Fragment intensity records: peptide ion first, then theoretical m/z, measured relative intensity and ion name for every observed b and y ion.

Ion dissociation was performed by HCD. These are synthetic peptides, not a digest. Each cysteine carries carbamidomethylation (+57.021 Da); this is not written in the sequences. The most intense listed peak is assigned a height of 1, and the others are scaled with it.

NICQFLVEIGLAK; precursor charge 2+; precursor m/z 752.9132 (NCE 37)
[
147.113 / 0.23 <y1+>
218.150 / 0.52 <y2+>
228.134 / 0.63 <b2+>
331.234 / 0.22 <y3+>
388.165 / 0.42 <b3+>
388.255 / 1.00 <y4+>
501.340 / 0.73 <y5+>
516.224 / 0.06 <b4+>
630.382 / 0.71 <y6+>
663.292 / 0.08 <b5+>
729.451 / 0.70 <y7+>
842.535 / 0.62 <y8+>
875.444 / 0.02 <b7+>
989.603 / 0.51 <y9+>
1004.487 / 0.02 <b8+>
1117.662 / 0.14 <y10+>
1277.692 / 0.21 <y11+>
]

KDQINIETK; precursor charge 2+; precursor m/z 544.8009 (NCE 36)
[
147.113 / 0.65 <y1+>
243.140 / 0.06 <b4++>
244.129 / 0.24 <b2+>
248.160 / 1.00 <y2+>
300.161 / 0.08 <b5++>
372.188 / 0.16 <b3+>
377.203 / 0.33 <y3+>
485.272 / 0.19 <b4+>
490.287 / 0.19 <y4+>
599.315 / 0.35 <b5+>
604.330 / 0.38 <y5+>
712.399 / 0.30 <b6+>
717.414 / 0.25 <y6+>
841.441 / 0.22 <b7+>
845.473 / 0.17 <y7+>
942.489 / 0.11 <b8+>
960.500 / 0.52 <y8+>
]

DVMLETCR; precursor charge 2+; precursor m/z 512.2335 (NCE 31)
[
175.119 / 0.05 <y1+>
215.103 / 0.56 <b2+>
335.150 / 0.04 <y2+>
339.666 / 0.02 <y5++>
346.143 / 0.19 <b3+>
405.186 / 0.06 <y6++>
436.197 / 0.30 <y3+>
454.720 / 0.01 <y7++>
459.227 / 0.02 <b4+>
565.240 / 0.85 <y4+>
678.324 / 0.99 <y5+>
809.364 / 1.00 <y6+>
]

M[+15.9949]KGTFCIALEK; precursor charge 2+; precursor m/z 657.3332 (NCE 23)
[
147.113 / 0.14 <y1+>
276.138 / 0.34 <b2+>
333.159 / 0.08 <b3+>
389.239 / 0.12 <y3+>
434.207 / 0.07 <b4+>
460.277 / 0.13 <y4+>
463.217 / 0.07 <b8++>
519.759 / 0.02 <b9++>
519.768 / 0.02 <y9++>
573.361 / 0.02 <y5+>
581.275 / 0.03 <b5+>
583.816 / 0.06 <y10++>
733.391 / 0.09 <y6+>
854.390 / 0.08 <b7+>
880.460 / 0.18 <y7+>
925.427 / 0.09 <b8+>
981.507 / 0.12 <y8+>
1038.511 / 1.00 <b9+>
1038.529 / 1.00 <y9+>
1166.624 / 0.03 <y10+>
1167.554 / 0.17 <b10+>
]

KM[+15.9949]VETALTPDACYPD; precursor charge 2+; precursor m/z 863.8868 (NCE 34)
[
134.045 / 0.01 <y1+>
231.098 / 1.00 <y2+>
276.138 / 0.01 <b2+>
375.206 / 0.02 <b3+>
394.161 / 0.11 <y3+>
445.736 / 0.02 <b8++>
504.249 / 0.04 <b4+>
587.295 / 0.02 <b11++>
605.296 / 0.02 <b5+>
676.333 / 0.04 <b6+>
789.417 / 0.09 <b7+>
837.308 / 0.03 <y7+>
890.465 / 0.17 <b8+>
938.356 / 0.01 <y8+>
1102.545 / 0.02 <b10+>
1173.582 / 0.02 <b11+>
1333.613 / 0.01 <b12+>
]